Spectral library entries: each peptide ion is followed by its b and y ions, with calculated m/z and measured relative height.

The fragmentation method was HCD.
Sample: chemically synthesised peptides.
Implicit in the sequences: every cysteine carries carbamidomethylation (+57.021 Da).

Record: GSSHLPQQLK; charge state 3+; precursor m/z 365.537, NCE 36
145.06 : 0.225 (b2)
147.11 : 0.719 (y1)
260.20 : 0.353 (y2)
307.19 : 0.083 (y5++)
354.18 : 1.000 (b7++)
369.15 : 0.233 (b4)
388.26 : 0.235 (y3)
482.24 : 0.234 (b5)
516.31 : 0.131 (y4)
613.37 : 0.779 (y5)
726.45 : 0.173 (y6)

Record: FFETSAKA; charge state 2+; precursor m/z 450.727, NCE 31
218.15 : 0.466 (y2)
239.14 : 0.005 (y5++)
289.19 : 0.213 (y3)
295.14 : 0.333 (b2)
376.22 : 0.266 (y4)
377.19 : 0.015 (y7++)
424.19 : 0.038 (b3)
477.27 : 0.511 (y5)
606.31 : 1.000 (y6)
753.38 : 0.483 (y7)

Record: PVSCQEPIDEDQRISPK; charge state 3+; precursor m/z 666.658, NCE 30
147.11 : 0.124 (y1)
197.13 : 0.945 (b2)
244.17 : 0.730 (y2)
284.16 : 0.317 (b3)
331.20 : 0.248 (y3)
364.72 : 0.435 (y6++)
422.24 : 0.057 (y7++)
444.19 : 0.115 (b4)
444.28 : 0.035 (y4)
486.76 : 0.204 (y8++)
544.27 : 0.081 (y9++)
572.25 : 0.149 (b5)
600.38 : 0.033 (y5)
600.81 : 0.022 (y10++)
649.34 : 0.691 (y11++)
701.29 : 0.429 (b6)
713.86 : 0.131 (y12++)
728.44 : 0.194 (y6)
777.89 : 0.144 (y13++)
798.35 : 0.040 (b7)
834.39 : 0.028 (b14++)
857.91 : 0.163 (y14++)
877.90 : 0.068 (b15++)
901.42 : 1.000 (y15++)
911.43 : 0.033 (b8)
950.96 : 0.150 (y16++)
972.51 : 0.177 (y8)
1026.46 : 0.049 (b9)
1087.54 : 0.259 (y9)
1200.62 : 0.036 (y10)
1270.53 : 0.033 (b11)
1297.67 : 0.361 (y11)
1426.72 : 0.051 (y12)

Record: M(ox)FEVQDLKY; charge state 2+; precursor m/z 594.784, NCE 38
182.08 : 0.263 (y1)
295.11 : 0.852 (b2)
310.18 : 1.000 (y2)
423.26 : 0.261 (y3)
424.15 : 0.961 (b3)
523.22 : 0.168 (b4)
538.29 : 0.152 (y4)
651.28 : 0.028 (b5)
666.35 : 0.147 (y5)
765.41 : 0.195 (y6)
766.31 : 0.053 (b6)
894.46 : 0.137 (y7)
1041.53 : 0.069 (y8)

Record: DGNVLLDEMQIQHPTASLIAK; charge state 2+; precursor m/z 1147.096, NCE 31
147.11 : 0.121 (y1)
173.06 : 0.049 (b2)
218.15 : 0.290 (y2)
287.10 : 1.000 (b3)
331.23 : 0.190 (y3)
386.17 : 0.762 (b4)
444.32 : 0.080 (y4)
499.25 : 0.421 (b5)
531.35 : 0.122 (y5)
602.39 : 0.080 (y6)
612.34 : 0.152 (b6)
703.43 : 0.065 (y7)
719.40 : 0.040 (y13++)
727.36 : 0.091 (b7)
783.92 : 0.078 (y14++)
800.49 : 0.991 (y8)
841.43 : 0.082 (y15++)
846.41 : 0.016 (b15++)
856.40 : 0.168 (b8)
897.97 : 0.119 (y16++)
937.55 : 0.438 (y9)
954.52 : 0.128 (y17++)
987.45 : 0.083 (b9)
1004.05 : 0.026 (y18++)
1065.61 : 0.268 (y10)
1089.58 : 0.059 (y20++)
1115.50 : 0.088 (b10)
1178.69 : 0.272 (y11)
1228.59 : 0.069 (b11)
1306.75 : 0.201 (y12)
1356.65 : 0.035 (b12)
1437.79 : 0.208 (y13)
1493.71 : 0.098 (b13)
1566.83 : 0.167 (y14)
1681.86 : 0.352 (y15)
1691.81 : 0.024 (b15)
1794.94 : 0.212 (y16)
1908.03 : 0.089 (y17)
1962.96 : 0.024 (b18)

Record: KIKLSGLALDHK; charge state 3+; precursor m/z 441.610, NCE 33
147.11 : 0.217 (y1)
242.19 : 0.225 (b2)
256.64 : 0.085 (y4++)
284.17 : 1.000 (y2)
292.16 : 0.145 (y5++)
314.21 : 0.021 (b6++)
348.71 : 0.029 (y6++)
370.28 : 0.062 (b3)
370.76 : 0.033 (b7++)
377.22 : 0.013 (y7++)
399.20 : 0.360 (y3)
406.27 : 0.033 (b8++)
420.73 : 0.023 (y8++)
477.27 : 0.048 (y9++)
483.37 : 0.051 (b4)
512.28 : 0.458 (y4)
520.33 : 0.024 (b10++)
541.32 : 0.136 (y10++)
583.32 : 0.919 (y5)
588.86 : 0.050 (b11++)
597.86 : 0.085 (y11++)
627.42 : 0.179 (b6)
696.40 : 0.085 (y6)
740.50 : 0.124 (b7)
753.43 : 0.118 (y7)
811.54 : 0.108 (b8)
840.46 : 0.166 (y8)
953.54 : 0.172 (y9)
1039.65 : 0.034 (b10)

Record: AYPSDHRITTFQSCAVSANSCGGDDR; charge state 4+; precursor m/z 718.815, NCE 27
175.12 : 0.132 (y1)
235.11 : 0.177 (b2)
290.15 : 0.271 (y2)
332.16 : 0.049 (b3)
340.13 : 0.094 (y6++)
383.64 : 0.100 (y7++)
440.66 : 0.114 (y8++)
462.19 : 0.145 (y4)
473.23 : 0.106 (b12+++)
502.24 : 0.076 (b13+++)
519.22 : 0.545 (y5)
519.70 : 0.084 (y10++)
569.23 : 0.035 (y11++)
579.27 : 0.043 (b15+++)
645.32 : 0.102 (b11++)
679.25 : 0.437 (y6)
709.35 : 0.279 (b12++)
732.00 : 0.104 (b20+++)
752.86 : 0.185 (b13++)
766.28 : 0.499 (y7)
827.38 : 0.033 (b7)
832.88 : 0.364 (b14++)
868.40 : 1.000 (b15++)
880.32 : 0.527 (y8)
917.93 : 0.444 (b16++)
940.46 : 0.047 (b8)
951.36 : 0.211 (y9)
961.45 : 0.186 (b17++)
996.97 : 0.197 (b18++)
1038.39 : 0.499 (y10)
1053.99 : 0.102 (b19++)
1137.46 : 0.071 (y11)
1289.63 : 0.034 (b11)
1417.69 : 0.040 (b12)